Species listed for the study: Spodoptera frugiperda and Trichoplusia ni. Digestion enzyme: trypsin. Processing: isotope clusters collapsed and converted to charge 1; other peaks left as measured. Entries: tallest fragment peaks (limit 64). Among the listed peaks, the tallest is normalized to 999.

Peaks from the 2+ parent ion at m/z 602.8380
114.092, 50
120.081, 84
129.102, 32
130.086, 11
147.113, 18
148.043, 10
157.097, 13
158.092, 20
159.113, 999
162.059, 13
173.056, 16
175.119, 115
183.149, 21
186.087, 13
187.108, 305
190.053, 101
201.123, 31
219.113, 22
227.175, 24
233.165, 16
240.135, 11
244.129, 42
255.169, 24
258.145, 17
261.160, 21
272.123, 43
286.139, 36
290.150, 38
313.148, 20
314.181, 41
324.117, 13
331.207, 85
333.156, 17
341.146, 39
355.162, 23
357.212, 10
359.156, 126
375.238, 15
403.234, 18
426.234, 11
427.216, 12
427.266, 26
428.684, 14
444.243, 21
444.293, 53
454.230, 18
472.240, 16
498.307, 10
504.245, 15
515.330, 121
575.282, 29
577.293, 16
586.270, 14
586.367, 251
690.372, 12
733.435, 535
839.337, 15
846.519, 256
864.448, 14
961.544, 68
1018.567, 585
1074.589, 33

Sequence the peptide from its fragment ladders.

The precursor has m/z 602.8380 and charge 2+, which gives a neutral mass of 1203.661 Da.

y series, C-terminal end first, starting from the mass of water plus a proton (19.018):
y1 175.119: +156.101 = R
y? 331.207: +156.088 = a gap that may be R, or G + V (this step gives no order)
y? 444.293: +113.086 = L/I
y? 515.330: +71.037 = A
y? 586.367: +71.037 = A
y? 733.435: +147.068 = F
y? 846.519: +113.084 = L/I
y? 961.544: +115.025 = D
y? 1018.567: +57.023 = G
Step from the last y ion to MH+: 186.10 = a gap that may be S + V (this step gives no order)

Take a proton (1.007) as the start and read the b series from the N-terminus:
b2 187.108: +186.101 = a gap that may be S + V (this step gives no order)
b3 244.129: +57.021 = G
b4 359.156: +115.027 = D
b5 472.240: +113.084 = L/I

Together the steps give {186.101}GDLFAAL{156.088}R, with each open stretch written as its mass. L stands for leucine or isoleucine, which have the same mass.

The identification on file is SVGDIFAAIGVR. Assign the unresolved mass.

The gap of 186.101 is SV, calculated 186.100.
The gap of 156.088 is GV, calculated 156.090.
The peptide's calculated mass is 1203.661 Da.

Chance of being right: 99%
Ions assigned: {"159.113": "a2+", "1018.567": "y10+", "733.435": "y7+", "187.108": "b2+", "846.519": "y8+", "586.367": "y6+", "359.156": "b4+", "515.330": "y5+", "175.119": "y1+", "331.207": "y3+", "120.081": "Imm-F", "961.544": "y9+", "444.293": "y4+", "272.123": "int VGD", "244.129": "b3+", "314.181": "y3-NH3+", "341.146": "b4-H2O+", "290.150": "int FAA", "286.139": "int GDI", "129.102": "int VG-CO", "427.266": "y4-NH3+", "219.113": "int FA", "444.243": "a5+", "261.160": "int IF", "158.092": "y1-NH3+", "454.230": "b5-H2O+", "403.234": "int IFAA", "233.165": "int IF-CO", "472.240": "b5+", "173.056": "int GD", "157.097": "int VG", "498.307": "y5-NH3+"}